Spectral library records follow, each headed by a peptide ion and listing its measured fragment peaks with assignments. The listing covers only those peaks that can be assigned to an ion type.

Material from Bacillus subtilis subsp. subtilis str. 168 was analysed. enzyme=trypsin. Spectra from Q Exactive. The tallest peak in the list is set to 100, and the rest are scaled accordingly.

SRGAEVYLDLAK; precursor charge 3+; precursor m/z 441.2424
129.103, 19 = y1-H2O;
130.087, 6 = y1-NH3;
136.076, 100 = immonium Y;
147.113, 23 = y1;
218.150, 17 = y2;
331.234, 15 = y3;
342.206, 5 = internal LDL;
372.202, 8 = b4;
392.183, 6 = internal EVY;
446.258, 13 = y4;
501.243, 58 = b5;
559.347, 31 = y5;
572.316, 6 = a6;
600.310, 31 = b6;
722.412, 6 = y6
Confidence: 99%